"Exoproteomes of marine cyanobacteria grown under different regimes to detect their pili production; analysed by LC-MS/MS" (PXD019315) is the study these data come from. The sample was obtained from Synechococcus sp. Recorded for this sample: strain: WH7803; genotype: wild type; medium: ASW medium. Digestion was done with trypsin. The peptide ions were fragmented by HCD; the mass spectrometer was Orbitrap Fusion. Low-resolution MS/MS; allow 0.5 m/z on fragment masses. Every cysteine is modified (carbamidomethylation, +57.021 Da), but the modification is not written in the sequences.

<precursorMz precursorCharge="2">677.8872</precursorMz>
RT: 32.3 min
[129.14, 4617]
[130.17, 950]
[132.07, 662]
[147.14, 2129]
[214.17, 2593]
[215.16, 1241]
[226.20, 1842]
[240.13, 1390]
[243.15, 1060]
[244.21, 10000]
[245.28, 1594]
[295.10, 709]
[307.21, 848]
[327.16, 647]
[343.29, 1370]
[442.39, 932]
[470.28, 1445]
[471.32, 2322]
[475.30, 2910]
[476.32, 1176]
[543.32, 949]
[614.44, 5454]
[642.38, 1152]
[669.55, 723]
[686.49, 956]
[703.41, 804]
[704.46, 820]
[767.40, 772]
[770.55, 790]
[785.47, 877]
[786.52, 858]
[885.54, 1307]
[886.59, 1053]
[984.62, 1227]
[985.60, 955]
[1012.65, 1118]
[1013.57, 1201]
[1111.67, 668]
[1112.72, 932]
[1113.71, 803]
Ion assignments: 129.14 [y1-H2O], 147.14 [y1], 226.20 [y2-H2O or b3-NH3], 243.15 [b3], 244.21 [y2], 343.29 [y3], 442.39 [a5], 470.28 [b5], 471.32 [y5], 686.49 [b7], 767.40 [b8-H2O], 770.55 [y8], 785.47 [b8], 885.54 [y9], 984.62 [y10], 985.60 [y10 isotope], 1012.65 [b11], 1111.67 [b12], 1112.72 [y11], 1113.71 [y11 isotope]
Best candidate: GGQKVDTVVGAVPK (confidence 0.99)
Mods: none
Theoretical neutral mass: 1353.7616 Da
Precursor error: -1.3 ppm
Matched intensity: 57%
Backbone bonds with an ion: 10 of 13
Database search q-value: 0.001
Protein match: Thioredoxin (trxA, A0A2P7EC63)
Neutral mass: 1353.760 Da
Order taken from the database: G1-Q3, G10-A11